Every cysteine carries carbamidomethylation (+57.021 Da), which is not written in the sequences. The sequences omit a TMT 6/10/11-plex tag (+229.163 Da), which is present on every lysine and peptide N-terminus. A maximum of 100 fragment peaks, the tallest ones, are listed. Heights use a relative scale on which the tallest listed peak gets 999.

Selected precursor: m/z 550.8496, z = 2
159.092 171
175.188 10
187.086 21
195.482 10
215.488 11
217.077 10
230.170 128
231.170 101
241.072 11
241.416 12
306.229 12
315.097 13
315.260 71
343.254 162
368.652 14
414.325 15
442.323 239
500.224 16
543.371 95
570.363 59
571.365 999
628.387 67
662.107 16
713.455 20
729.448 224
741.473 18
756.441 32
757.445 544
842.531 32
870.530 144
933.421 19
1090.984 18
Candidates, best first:
1. LVEWIIV, 95%
Molecular formula: C52[13C]4H90N9[15N]O12
Calculated monoisotopic mass: 1099.6844 Da
Share of listed intensity explained: 88%
Cleavages seen: 5 of 6
Protein's organism: Homo sapiens
Order not fixed by the main ion series: I6-V7
Peak annotations: 231.17 (y2 +IV), 343.25 (b1 +L), 442.32 (b2 +V), 571.37 (b3 +E), 757.45 (b4 +W), 870.53 (b5 +I), 315.26 (a1), 414.33 (a2), 543.37 (a3), 729.45 (a4), 842.53 (a5), 159.09 (imm. W), 230.17 (whole tag)

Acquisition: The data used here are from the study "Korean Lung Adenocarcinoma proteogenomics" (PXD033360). Sample species: Homo sapiens. Enzymatic digestion was performed using trypsin. The instrument was Q Exactive, and the fragmentation method was HCD.